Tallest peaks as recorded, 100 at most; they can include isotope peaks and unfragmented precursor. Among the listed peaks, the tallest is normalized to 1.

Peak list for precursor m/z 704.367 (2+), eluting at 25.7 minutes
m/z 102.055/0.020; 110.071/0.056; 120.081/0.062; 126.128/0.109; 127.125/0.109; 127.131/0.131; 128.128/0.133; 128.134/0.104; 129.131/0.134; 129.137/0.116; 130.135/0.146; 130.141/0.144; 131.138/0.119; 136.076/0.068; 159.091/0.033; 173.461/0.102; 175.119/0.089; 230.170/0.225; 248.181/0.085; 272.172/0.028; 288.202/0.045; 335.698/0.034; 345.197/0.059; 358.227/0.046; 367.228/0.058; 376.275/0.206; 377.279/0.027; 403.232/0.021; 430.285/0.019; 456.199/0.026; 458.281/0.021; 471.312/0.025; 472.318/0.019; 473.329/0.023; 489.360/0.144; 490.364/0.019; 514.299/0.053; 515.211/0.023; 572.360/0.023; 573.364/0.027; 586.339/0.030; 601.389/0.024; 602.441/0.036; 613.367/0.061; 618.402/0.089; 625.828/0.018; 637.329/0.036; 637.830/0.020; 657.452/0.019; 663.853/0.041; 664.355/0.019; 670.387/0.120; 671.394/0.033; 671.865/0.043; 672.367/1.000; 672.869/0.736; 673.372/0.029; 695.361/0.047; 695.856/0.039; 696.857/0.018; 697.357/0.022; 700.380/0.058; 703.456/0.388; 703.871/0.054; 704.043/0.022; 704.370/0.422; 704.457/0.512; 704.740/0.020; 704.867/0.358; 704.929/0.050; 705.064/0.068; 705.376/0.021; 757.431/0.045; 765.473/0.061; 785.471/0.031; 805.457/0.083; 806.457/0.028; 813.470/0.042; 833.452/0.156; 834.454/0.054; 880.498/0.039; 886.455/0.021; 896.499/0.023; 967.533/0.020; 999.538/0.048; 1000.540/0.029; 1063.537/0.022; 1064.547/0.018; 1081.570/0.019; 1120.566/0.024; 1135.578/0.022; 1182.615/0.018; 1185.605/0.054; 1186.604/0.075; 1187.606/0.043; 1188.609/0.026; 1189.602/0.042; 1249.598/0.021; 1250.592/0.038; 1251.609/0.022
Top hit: [TMT6plex]-DLQNLM[Oxidation]SWR
Conf.: probable
Alternatives: none
Modifications: a TMT 6/10/11-plex tag on the N-terminus and oxidation on M6
Explained intensity: 54%
Protein's organism: Homo sapiens
Neutral mass: 1406.719 Da
Order taken from the database: M6-W8
Annotated peaks:
| m/z | ion |
|---|---|
| 175.12 | y1 |
| 1063.54 | y8 |
| 345.20 | b1 |
| 458.28 | b2 |
| 586.34 | b3 |
| 700.38 | b4 |
| 813.47 | b5 |
| 886.46 | y7-CH4SO |
| 999.54 | y8-CH4SO |
| 896.50 | b6-CH4SO |
| 430.29 | a2 |
| 785.47 | a5 |
| 672.37 | parent-CH4SO(2+) |
| 695.36 | parent-H2O(2+) |
| 704.37 | parent(2+) |
| 159.09 | imm W |
| 230.17 | tag ion |
| 126.13 | tag reporter |
| 127.13 | tag reporter |
| 127.13 | tag reporter |
| 128.13 | tag reporter |
| 128.13 | tag reporter |
| 129.13 | tag reporter |
| 129.14 | tag reporter |
| 130.14 | tag reporter |
| 130.14 | tag reporter |
| 131.14 | tag reporter |
| 672.87 | parent-CH4SO(2+) iso1 |
| 673.37 | parent-CH4SO(2+) iso2 |
| 704.87 | parent(2+) iso1 |
| 1000.54 | y8-CH4SO iso1 |
| 1064.55 | y8 iso1 |
Probably co-isolated: [TMT6plex]-HFVGYPTNSDFELK[TMT6plex], 3+, precursor 704.71. Ions: y1 376.28, y2 489.36, b2 514.30, b3 613.37, y3 618.40, b4 670.39, y4 765.47, b5 833.45, y5 880.50, y6 967.53, y7 1081.57, y8 1182.62

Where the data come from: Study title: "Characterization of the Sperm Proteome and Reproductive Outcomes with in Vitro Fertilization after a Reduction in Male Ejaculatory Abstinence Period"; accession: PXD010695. The biological source of the sample is Homo sapiens. Recorded for this sample: material: sperm from semen; clinical group: normal. Digestion protease: trypsin. Mass spectrometer Orbitrap Fusion, fragmentation HCD.